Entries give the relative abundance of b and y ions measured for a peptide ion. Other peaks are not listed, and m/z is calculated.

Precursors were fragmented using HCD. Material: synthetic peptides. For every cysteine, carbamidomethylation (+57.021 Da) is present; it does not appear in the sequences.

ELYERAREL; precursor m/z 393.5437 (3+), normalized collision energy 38
132.102 | 200 (y1)
243.134 | 130 (b2)
261.145 | 10 (y2)
322.696 | 230 (y5^2)
387.217 | 490 (y6^2)
417.246 | 90 (y3)
459.743 | 30 (b7^2)
468.749 | 999 (y7^2)
488.283 | 290 (y4)
525.291 | 90 (y8^2)

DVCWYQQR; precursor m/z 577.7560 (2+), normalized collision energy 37
175.119 | 270 (y1)
215.103 | 190 (b2)
303.178 | 170 (y2)
375.133 | 150 (b3)
431.236 | 320 (y3)
470.708 | 30 (y6^2)
594.299 | 999 (y4)
780.379 | 729 (y5)
940.409 | 619 (y6)

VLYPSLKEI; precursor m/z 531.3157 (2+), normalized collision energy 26
132.102 | 30 (y1)
213.160 | 689 (b2)
343.708 | 170 (y6^2)
376.223 | 130 (b3)
389.239 | 70 (y3)
425.239 | 549 (y7^2)
502.324 | 30 (y4)
589.356 | 110 (y5)
686.408 | 999 (y6)
849.472 | 549 (y7)
930.529 | 30 (b8)
962.556 | 50 (y8)

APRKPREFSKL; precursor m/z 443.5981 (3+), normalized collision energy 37
132.102 | 480 (y1)
169.097 | 50 (b2)
260.197 | 50 (y2)
325.198 | 110 (b3)
353.727 | 80 (b6^2)
418.248 | 180 (b7^2)
453.293 | 60 (b4)
491.783 | 130 (b8^2)
535.299 | 390 (b9^2)
599.346 | 999 (b10^2)
876.494 | 30 (y7)

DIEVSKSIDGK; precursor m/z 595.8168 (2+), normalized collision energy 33
147.113 | 440 (y1)
204.134 | 809 (y2)
229.118 | 999 (b2)
319.161 | 699 (y3)
324.190 | 20 (y6^2)
358.161 | 899 (b3)
367.706 | 40 (y7^2)
417.240 | 160 (y8^2)
432.245 | 150 (y4)
457.229 | 130 (b4)
481.761 | 470 (y9^2)
519.277 | 370 (y5)
538.303 | 170 (y10^2)
544.261 | 70 (b5)
647.372 | 190 (y6)
734.404 | 899 (y7)
759.388 | 230 (b7)
833.473 | 599 (y8)
872.472 | 50 (b8)
962.515 | 639 (y9)
987.499 | 120 (b9)
1044.521 | 40 (b10)

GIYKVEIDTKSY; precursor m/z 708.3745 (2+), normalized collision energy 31
171.113 | 629 (b2)
182.081 | 430 (y1)
269.113 | 889 (y2)
334.176 | 420 (b3)
397.208 | 559 (y3)
428.208 | 20 (y7^2)
459.750 | 10 (b8^2)
462.271 | 260 (b4)
498.256 | 749 (y4)
510.274 | 40 (b9^2)
541.790 | 380 (y9^2)
561.340 | 999 (b5)
574.322 | 70 (b10^2)
613.283 | 370 (y5)
617.838 | 629 (b11^2)
623.322 | 450 (y10^2)
679.864 | 20 (y11^2)
690.382 | 639 (b6)
726.367 | 250 (y6)
803.466 | 400 (b7)
855.409 | 450 (y7)
918.493 | 569 (b8)
954.478 | 549 (y8)
1019.541 | 400 (b9)
1082.573 | 240 (y9)
1147.636 | 130 (b10)
1245.636 | 180 (y10)

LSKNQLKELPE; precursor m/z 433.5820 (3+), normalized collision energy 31
148.060 | 250 (y1)
201.123 | 120 (b2)
245.113 | 999 (y2)
329.218 | 30 (b3)
358.197 | 30 (y3)
406.753 | 50 (b7^2)
443.261 | 40 (b4)
471.274 | 420 (b8^2)
527.816 | 480 (b9^2)
549.811 | 20 (y9^2)
571.320 | 110 (b5)
576.343 | 10 (b10^2)
593.327 | 140 (y10^2)
615.335 | 70 (y5)
684.404 | 130 (b6)
728.419 | 30 (y6)
812.499 | 40 (b7)
856.477 | 20 (y7)
941.541 | 260 (b8)
970.520 | 30 (y8)

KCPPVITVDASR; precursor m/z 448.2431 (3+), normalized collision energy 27
175.119 | 70 (y1)
242.123 | 50 (b4^2)
262.151 | 20 (y2)
274.145 | 30 (y5^2)
289.133 | 40 (b2)
324.669 | 20 (y6^2)
333.188 | 230 (y3)
348.199 | 20 (b6^2)
381.211 | 10 (y7^2)
386.186 | 60 (b3)
398.723 | 60 (b7^2)
448.215 | 999 (y4)
483.238 | 50 (b4)
547.283 | 370 (y5)
582.307 | 549 (b5)
648.331 | 659 (y6)
695.391 | 150 (b6)
761.415 | 120 (y7)
796.439 | 60 (b7)

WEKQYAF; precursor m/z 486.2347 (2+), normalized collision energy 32
166.086 | 999 (y1)
237.123 | 210 (y2)
316.129 | 100 (b2)
444.224 | 90 (b3)
572.283 | 160 (b4)
656.340 | 220 (y5)
735.346 | 70 (b5)
785.383 | 110 (y6)

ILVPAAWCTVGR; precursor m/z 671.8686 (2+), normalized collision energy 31
175.119 | 20 (y1)
227.175 | 669 (b2)
232.140 | 20 (y2)
326.244 | 50 (b3)
432.257 | 40 (y4)
509.250 | 549 (y9^2)
558.785 | 70 (y10^2)
592.287 | 110 (y5)
778.366 | 160 (y6)
849.404 | 230 (y7)
920.441 | 150 (y8)
1017.493 | 999 (y9)
1116.562 | 110 (y10)
1229.646 | 10 (y11)

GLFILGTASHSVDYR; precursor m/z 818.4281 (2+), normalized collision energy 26
175.119 | 53 (y1)
318.181 | 789 (b3)
338.182 | 631 (y2)
431.265 | 421 (b4)
544.349 | 105 (b5)
546.757 | 105 (y10^2)
603.299 | 210 (y11^2)
639.310 | 105 (y5)
659.841 | 158 (y12^2)
733.375 | 158 (y13^2)
776.369 | 105 (y6)
863.401 | 263 (y7)
934.438 | 210 (y8)
1035.485 | 210 (y9)
1092.507 | 999 (y10)
1205.591 | 421 (y11)
1298.674 | 315 (b13)
1318.675 | 105 (y12)